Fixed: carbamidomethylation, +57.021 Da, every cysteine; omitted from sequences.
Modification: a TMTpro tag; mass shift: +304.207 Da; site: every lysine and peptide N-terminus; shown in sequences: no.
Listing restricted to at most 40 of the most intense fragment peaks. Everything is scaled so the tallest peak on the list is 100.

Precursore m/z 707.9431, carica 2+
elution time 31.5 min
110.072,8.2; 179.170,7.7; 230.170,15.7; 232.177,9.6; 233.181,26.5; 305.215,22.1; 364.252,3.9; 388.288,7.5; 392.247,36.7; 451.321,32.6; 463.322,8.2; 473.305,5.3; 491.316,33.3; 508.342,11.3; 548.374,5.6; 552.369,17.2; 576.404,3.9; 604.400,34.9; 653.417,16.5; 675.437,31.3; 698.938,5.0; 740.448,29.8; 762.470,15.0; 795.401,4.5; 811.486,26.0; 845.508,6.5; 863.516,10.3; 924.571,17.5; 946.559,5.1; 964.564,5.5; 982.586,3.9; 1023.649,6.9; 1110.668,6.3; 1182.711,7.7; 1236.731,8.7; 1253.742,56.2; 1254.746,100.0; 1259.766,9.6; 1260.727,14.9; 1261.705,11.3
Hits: {"SVLASTTK": "very high"}
Mods: only the fixed ones
Elemental formula: C50[13C]14H113N11[15N]4O19
Calculated monoisotopic mass: 1413.8688 Da
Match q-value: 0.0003
Source protein: Mitotic deacetylase-associated SANT domain protein (MIDEAS, Q6PJG2)
Location: 494-501
Taxon: Homo sapiens
Observed mass: 1413.872 Da
Marked peaks: 305.22 is tag ion; 364.25 is a1; 392.25 is b1; 451.32 is y1; 463.32 is a2; 473.31 is b2-H2O; 491.32 is b2; 552.37 is y2; 576.40 is a3; 604.40 is b3; 653.42 is y3; 675.44 is b4; 698.94 is prec-H2O²⁺; 740.45 is y4; 762.47 is b5; 811.49 is y5; 845.51 is b6-H2O; 863.52 is b6; 924.57 is y6; 946.56 is b7-H2O; 964.56 is b7

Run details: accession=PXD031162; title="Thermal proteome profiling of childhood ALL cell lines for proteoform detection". The sample analysed here came from Homo sapiens. The sample: material: cells; health: childhood B cell precursor acute lymphoblastic leukemia; extract: soluble protein after heat treatment; fraction: 57. Enzyme used for proteolysis: trypsin. Precursors were fragmented using HCD; instrument: Q Exactive HF.